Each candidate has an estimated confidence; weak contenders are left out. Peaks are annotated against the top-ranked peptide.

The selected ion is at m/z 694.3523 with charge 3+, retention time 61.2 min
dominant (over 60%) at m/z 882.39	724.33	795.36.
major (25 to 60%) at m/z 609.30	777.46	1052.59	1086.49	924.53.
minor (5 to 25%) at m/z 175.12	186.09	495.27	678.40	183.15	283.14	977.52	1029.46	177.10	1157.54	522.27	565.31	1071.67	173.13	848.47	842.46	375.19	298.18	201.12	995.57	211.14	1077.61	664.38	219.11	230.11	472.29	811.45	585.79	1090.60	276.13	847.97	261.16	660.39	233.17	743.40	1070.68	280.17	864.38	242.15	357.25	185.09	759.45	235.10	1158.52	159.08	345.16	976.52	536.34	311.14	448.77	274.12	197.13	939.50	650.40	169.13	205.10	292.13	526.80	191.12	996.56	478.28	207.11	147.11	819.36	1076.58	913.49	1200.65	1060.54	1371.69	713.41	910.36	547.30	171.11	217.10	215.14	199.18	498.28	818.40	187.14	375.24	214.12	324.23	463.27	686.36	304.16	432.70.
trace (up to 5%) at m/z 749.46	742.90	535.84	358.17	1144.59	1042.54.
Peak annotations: y1+ +R at 175.12, y2+ +E at 304.16, y3+ +A at 375.19, y4+ +F at 522.27, y5+ +S at 609.30, y6+ +D at 724.33, y7+ +A at 795.36, y8+ +S at 882.39, y9+ +F at 1029.46, y10+ +G at 1086.49, b2+ +IG at 171.11, b3+ +A at 242.15, b5+ +VH at 478.28, b6+ +S at 565.31, b7+ +L at 678.40, b8+ +V at 777.46, b9+ +F at 924.53, b10+ +A at 995.57, b10++ at 498.28, b11+ +G at 1052.59, b11++ at 526.80, y3-NH3+ at 358.17, y8-H2O+ at 864.38, y8-H2O++ at 432.70, b6-H2O+ at 547.30, b7-H2O+ at 660.39, b8-H2O+ at 759.45, a7+ at 650.40, a8+ at 749.46, int(SA) at 159.08, int(SL-CO) at 173.13, int(GF-CO) at 177.10, int(FA-CO) at 191.12, int(SL) at 201.12, int(GF) at 205.10, int(FA) at 219.11, int(FAG) at 276.13, int(GFS) at 292.13
First choice: IGAVHSLVFAGFSADSFAER, probability 99%
Modified residues: none; Chemical formula: C95H141N25O28; Calculated mass: 2080.0378 Da; Precursor mass error: -1.3 ppm; Explained intensity: 57%; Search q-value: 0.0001; From protein: Acetyl-coenzyme A synthetase (PSYICH_LOCUS9216, A0A9P0D102); Neutral mass: 2080.035 Da; Order not shown by the fragments: I1-G2, V4-H5

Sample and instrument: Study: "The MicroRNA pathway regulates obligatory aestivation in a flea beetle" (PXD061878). Source organism: Psylliodes chrysocephalus. Conditions of this sample: material: whole body, adult females (pool of 4). For digestion, trypsin was used. For these measurements the instrument was Q Exactive and fragmentation was done by HCD.